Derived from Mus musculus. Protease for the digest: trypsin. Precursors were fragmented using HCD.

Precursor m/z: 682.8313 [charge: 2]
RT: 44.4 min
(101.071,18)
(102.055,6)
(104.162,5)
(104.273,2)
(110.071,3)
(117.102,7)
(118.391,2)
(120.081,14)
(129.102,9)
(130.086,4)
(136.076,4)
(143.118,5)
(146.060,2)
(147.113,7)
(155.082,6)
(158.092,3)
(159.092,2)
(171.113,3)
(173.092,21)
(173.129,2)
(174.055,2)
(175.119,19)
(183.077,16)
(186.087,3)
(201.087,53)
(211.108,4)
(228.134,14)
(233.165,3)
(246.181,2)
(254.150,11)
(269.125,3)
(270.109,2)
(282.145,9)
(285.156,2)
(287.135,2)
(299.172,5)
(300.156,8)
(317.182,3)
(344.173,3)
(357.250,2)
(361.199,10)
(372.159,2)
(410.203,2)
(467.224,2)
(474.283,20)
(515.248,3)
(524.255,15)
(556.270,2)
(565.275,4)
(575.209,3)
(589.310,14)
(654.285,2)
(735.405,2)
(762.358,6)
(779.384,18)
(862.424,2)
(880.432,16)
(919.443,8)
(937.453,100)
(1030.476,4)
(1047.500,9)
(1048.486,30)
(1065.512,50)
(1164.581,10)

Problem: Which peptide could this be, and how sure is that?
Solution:
- EAVQGTW(kyn)DLWR - 90%

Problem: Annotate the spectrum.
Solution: imm. Q 101.071, a(1) 102.055, AV-CO internal 143.118, y(1)-NH3 158.092, imm. W 159.092, AV internal 171.113, a(2) 173.092, y(1) 175.119, b(2)-H2O 183.077, QG internal 186.087, b(2) 201.087, VQ internal 228.134, QGT-H2O internal 269.125, b(3)-H2O 282.145, VQG internal 285.156, QGT internal 287.135, AVQ internal 299.172, b(3) 300.156, y(2)-NH3 344.173, y(2) 361.199, b(4)-H2O 410.203, b(5)-H2O 467.224, y(3) 474.283, y(8)-H2O(2+) 524.255, y(4) 589.310, y(5)-NH3 762.358, y(5) 779.384, y(6)-H2O 862.424, y(6) 880.432, y(7)-H2O 919.443, y(7) 937.453, y(8)-H2O 1047.500, y(8)-NH3 1048.486, y(8) 1065.512, y(9) 1164.581

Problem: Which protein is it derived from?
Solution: Serum amyloid A-4 protein (Saa4, P31532), residues 27 to 37.

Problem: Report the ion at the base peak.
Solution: m/z: 937.453 | Ion: y(7) | Description: the last 7 residues (GTWDLWR), charge 1+